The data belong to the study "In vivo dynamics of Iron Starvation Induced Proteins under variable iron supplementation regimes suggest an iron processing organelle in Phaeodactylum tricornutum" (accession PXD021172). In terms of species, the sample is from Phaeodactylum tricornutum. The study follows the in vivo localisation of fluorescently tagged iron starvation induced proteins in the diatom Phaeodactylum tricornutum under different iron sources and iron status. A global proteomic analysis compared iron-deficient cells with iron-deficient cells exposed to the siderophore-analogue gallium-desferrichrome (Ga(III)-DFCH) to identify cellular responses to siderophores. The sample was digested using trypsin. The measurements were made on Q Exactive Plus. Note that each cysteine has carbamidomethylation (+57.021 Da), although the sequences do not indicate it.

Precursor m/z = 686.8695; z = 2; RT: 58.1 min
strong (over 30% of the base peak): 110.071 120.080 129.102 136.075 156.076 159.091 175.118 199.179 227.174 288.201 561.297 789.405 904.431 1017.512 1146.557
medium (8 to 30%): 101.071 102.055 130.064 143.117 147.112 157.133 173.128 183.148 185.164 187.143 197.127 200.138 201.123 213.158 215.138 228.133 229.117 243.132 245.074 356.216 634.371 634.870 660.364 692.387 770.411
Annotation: {"175.118": "y1 +R", "288.201": "y2 +I", "561.297": "y5 +TGD", "660.364": "y6 +V", "789.405": "y7 +E", "904.431": "y8 +D", "1017.512": "y9 +L", "1146.557": "y10 +E", "227.174": "b2 +IL", "356.216": "b3 +E", "199.179": "a2", "173.128": "internal-VT-CO", "201.123": "internal-VT", "215.138": "internal-LE-CO", "229.117": "internal-LD", "243.132": "internal-LE", "245.074": "internal-DE", "102.055": "immonium E"}
Suggested sequence: ILELDEVTGDIR, 99%
Molecular formula: C59H101N15O22
Precursor error: -0.1 ppm
Order taken from the database: T8-D10